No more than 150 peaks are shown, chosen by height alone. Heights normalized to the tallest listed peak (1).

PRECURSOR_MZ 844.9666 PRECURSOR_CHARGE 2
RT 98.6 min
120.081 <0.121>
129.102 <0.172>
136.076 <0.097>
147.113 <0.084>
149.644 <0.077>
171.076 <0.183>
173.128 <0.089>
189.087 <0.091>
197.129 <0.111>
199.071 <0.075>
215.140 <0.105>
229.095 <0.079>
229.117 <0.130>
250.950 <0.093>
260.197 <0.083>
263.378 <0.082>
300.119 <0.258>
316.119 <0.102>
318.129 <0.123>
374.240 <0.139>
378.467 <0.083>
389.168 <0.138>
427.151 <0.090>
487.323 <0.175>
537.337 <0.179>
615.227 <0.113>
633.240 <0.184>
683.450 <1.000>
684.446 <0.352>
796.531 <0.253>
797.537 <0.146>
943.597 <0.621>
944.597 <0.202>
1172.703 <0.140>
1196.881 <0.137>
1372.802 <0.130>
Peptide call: TSEAEDIFIPVLNIK
Probability: 99%
PTMs: none; Precursor mass error: +9.1 ppm; Share of listed intensity explained: 72%; Bonds covered: 11 of 14; From protein: Exopolyphosphatase PRUNE1 (Prune1, Q8BIW1); Residues: 45-59; Species: Mus musculus; Measured neutral mass: 1687.919 Da; Residues whose order the peaks leave open: T1-S2, E5-D6, P10-V11
Fragment annotation: 683.450 y6, 943.597 y8, 300.119 b3-H2O, 796.531 y7, 944.597 y8 isotope, 633.240 b6, 171.076 b2-H2O, 537.337 int PVLNI, 487.323 y4, 129.102 y1-H2O, 797.537 y7 isotope, 374.240 y3, 389.168 b4, 229.117 int DI, 318.129 b3, 120.081 immonium F, 615.227 b6-H2O, 197.129 int PV, 189.087 b2, 147.113 y1, 260.197 y2

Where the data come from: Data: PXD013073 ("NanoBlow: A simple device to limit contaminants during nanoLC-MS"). Species sampled: Mus musculus. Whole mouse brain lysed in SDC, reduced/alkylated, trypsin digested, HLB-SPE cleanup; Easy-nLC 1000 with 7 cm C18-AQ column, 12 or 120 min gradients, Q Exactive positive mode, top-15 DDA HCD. Peptides were produced with trypsin as the protease. MS2 spectra: HCD, acquired on Q Exactive.